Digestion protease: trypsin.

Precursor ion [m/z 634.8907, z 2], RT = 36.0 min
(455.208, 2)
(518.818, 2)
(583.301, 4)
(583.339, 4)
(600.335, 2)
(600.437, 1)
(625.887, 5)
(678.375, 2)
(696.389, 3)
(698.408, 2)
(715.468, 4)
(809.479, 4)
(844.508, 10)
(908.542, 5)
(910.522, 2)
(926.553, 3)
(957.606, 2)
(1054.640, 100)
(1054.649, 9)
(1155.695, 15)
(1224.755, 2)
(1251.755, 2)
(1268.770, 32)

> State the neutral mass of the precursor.
Evaluating 2 × (m/z − 1.00728) gives 1267.767 Da.

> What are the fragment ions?
600.437 is y5, 715.468 is y6 +D, 844.508 is y7 +E, 1054.649 is y9 +PL, 1155.695 is y10 +T, 910.522 is b8, 518.818 is y9-H2O^2+, 625.887 is parent-H2O^2+, 1268.770 is parent, 696.389 is int(PLEDKI)

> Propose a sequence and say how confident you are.
1. LTPLEDKIIVK [secure, 99%]

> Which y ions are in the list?
y5, y6, y7, y9 and y10.

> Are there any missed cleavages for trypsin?
1, after K7.

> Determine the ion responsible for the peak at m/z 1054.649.
For m/z 1054.649, the assignment is y9: the last 9 residues (PLEDKIIVK), charge 1+.